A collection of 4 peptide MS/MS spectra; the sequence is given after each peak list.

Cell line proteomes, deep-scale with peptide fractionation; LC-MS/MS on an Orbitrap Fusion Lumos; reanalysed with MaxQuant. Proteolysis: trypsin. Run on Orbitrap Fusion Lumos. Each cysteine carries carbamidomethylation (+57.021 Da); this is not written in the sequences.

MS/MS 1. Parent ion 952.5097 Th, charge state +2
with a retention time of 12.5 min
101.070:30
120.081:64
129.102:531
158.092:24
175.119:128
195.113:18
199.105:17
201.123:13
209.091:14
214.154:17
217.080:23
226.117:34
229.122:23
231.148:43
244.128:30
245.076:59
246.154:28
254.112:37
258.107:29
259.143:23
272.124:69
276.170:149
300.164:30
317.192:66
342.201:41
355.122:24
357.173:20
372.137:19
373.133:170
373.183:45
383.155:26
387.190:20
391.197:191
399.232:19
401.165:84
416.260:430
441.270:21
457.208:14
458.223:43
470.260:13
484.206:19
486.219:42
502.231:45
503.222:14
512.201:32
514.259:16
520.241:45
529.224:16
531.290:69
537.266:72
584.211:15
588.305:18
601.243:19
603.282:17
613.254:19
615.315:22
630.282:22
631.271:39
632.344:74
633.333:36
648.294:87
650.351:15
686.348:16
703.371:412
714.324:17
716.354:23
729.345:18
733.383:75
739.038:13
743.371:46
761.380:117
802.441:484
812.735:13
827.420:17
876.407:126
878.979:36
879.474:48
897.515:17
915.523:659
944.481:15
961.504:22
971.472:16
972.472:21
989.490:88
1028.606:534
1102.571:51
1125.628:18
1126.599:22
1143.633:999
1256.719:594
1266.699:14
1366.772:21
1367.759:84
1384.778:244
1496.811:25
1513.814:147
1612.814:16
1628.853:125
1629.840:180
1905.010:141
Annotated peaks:
ion	m/z
Imm-Q	101.070
Imm-F	120.081
y1-NH3+	158.092
y1+	175.119
internal-TD	217.080
internal-KD	244.128
internal-DE	245.076
y2+	246.154
internal-EQ	258.107
b2-NH3+	259.143
b2+	276.170
y3-NH3+	300.164
y3+	317.192
internal-IDI	342.201
internal-DEQ-H2O	355.122
internal-QID	357.173
internal-DEQ	373.133
b3-H2O+	373.183
b3+	391.197
y4-NH3+	399.232
y4+	416.260
internal-DILV	441.270
internal-QIDI	470.260
internal-DEQI	486.219
b4-H2O+	502.231
y5-NH3+	514.259
b4+	520.241
y5+	531.290
b5-H2O+	630.282
b5-NH3+	631.271
b5+	648.294
y7-NH3+	686.348
y7+	703.371
a6+	733.383
b6-H2O+	743.371
b6+	761.380
y8+	802.441
b7+	876.407
y16++	878.979
y16++ M+1	879.474
y9-H2O+	897.515
y9+	915.523
b8-H2O+	971.472
b8-NH3+	972.472
b8+	989.490
y10+	1028.606
b9+	1102.571
y11-H2O+	1125.628
y11-NH3+	1126.599
y11+	1143.633
y12+	1256.719
y13-H2O+	1366.772
y13-NH3+	1367.759
y13+	1384.778
y14+	1513.814
y15+	1628.853
Ranked matches:
1) FKDEQIDILVATDVAAR, probability 0.99

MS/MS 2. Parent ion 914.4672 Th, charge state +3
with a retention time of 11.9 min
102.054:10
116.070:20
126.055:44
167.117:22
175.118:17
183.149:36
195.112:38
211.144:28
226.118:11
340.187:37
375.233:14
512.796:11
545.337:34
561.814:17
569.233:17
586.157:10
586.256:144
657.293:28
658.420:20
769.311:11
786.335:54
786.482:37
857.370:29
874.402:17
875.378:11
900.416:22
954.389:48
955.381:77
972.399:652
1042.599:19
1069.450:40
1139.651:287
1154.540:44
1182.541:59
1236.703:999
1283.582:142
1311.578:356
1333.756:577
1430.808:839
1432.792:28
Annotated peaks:
ion	m/z
Imm-E	102.054
internal-PP-CO	167.117
y1+	175.118
internal-PL-CO	183.149
internal-PP	195.112
internal-PL	211.144
internal-PQ	226.118
internal-PLE	340.187
y3+	375.233
y9-H2O++	512.796
y5+	545.337
y10-NH3++	561.814
b6-NH3+	569.233
b6+	586.256
b7+	657.293
y6+	658.420
b8-NH3+	769.311
b8+	786.335
y7+	786.482
b9+	857.370
b10-H2O+	954.389
b10-NH3+	955.381
b10+	972.399
y9+	1042.599
b11+	1069.450
y10+	1139.651
a12+	1154.540
b12+	1182.541
y11+	1236.703
a13+	1283.582
b13+	1311.578
y12+	1333.756
y13+	1430.808
Ranked matches:
1) REGAGDAEADPLEPPPPQQQLGLSLR, probability 0.99

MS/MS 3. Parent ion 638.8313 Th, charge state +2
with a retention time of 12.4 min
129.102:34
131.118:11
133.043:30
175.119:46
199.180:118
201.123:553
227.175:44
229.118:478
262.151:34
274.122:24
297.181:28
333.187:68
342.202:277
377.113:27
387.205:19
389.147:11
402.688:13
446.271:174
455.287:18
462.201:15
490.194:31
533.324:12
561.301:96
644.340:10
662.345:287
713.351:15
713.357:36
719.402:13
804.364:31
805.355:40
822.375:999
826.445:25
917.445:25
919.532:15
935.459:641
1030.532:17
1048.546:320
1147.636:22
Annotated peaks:
ion	m/z
Imm-C(cam)	133.043
y1+	175.119
internal-IL-CO	199.180
a2+	201.123
internal-IL	227.175
b2+	229.118
y2+	262.151
internal-LC	274.122
y3+	333.187
b3+	342.202
internal-CTD	377.113
internal-LLC	387.205
y7-H2O++	402.688
y4+	446.271
b4+	455.287
internal-LCTD	490.194
y5+	561.301
y6-H2O+	644.340
y6+	662.345
y7-H2O+	804.364
y7-NH3+	805.355
y7+	822.375
y8-H2O+	917.445
y8+	935.459
y9-H2O+	1030.532
y9+	1048.546
Ranked matches:
1) DILLCTDIASR, probability 0.99

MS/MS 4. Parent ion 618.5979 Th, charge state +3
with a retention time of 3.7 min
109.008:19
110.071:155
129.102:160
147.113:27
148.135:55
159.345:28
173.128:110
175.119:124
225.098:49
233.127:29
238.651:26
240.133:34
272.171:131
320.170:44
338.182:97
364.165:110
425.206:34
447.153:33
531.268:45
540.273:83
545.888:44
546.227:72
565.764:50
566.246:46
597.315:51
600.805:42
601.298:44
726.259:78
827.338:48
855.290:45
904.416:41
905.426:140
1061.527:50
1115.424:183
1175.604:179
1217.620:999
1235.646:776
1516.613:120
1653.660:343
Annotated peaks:
ion	m/z
Imm-H	110.071
y1-H2O+	129.102
y1+	147.113
a2+	173.128
b3-H2O+	320.170
b3+	338.182
y3+	364.165
b4+	425.206
y6+	726.259
y14++	827.338
y7+	855.290
y9+	1115.424
y13+	1516.613
y14+	1653.660
Ranked matches:
1) SIHSGEKPYECSDCGK, probability 0.99